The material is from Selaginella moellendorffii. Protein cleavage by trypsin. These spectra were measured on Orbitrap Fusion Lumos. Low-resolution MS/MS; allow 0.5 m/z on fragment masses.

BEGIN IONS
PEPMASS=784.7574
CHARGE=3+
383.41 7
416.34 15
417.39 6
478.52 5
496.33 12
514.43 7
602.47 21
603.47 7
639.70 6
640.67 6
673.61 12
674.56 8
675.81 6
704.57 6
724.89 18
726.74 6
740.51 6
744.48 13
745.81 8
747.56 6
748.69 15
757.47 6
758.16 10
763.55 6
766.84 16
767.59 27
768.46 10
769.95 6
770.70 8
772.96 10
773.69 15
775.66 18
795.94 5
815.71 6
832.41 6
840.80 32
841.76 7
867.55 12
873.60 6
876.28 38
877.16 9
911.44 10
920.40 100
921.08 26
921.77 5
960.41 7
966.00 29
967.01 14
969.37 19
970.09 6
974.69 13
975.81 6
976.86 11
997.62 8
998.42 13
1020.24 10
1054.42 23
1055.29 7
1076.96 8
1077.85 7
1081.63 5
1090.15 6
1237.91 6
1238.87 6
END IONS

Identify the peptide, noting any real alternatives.
TVISIPNGPSELAVTEAAWGLAR, very high, 99%

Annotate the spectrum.
b4-H2O = 383.41; y4 = 416.34; b5-H2O = 496.33; b5 = 514.43; y5 = 602.47; y5+i = 603.47; y6 = 673.61; b15^2 = 740.51; y7 = 744.48; b17^2 = 840.80; y8 = 873.60; b18^2 = 876.28; y18^2 = 920.40; b19^2 = 969.37; y9 = 974.69; y9+i = 975.81; y19^2 = 976.86; b20^2 = 997.62; y20^2 = 1020.24; b21^2 = 1054.42; y21^2 = 1076.96

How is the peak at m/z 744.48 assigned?
m/z 744.48 is identified as y7, representing the last 7 residues (AAWGLAR), charge 1+.

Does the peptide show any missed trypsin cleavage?
No missed sites.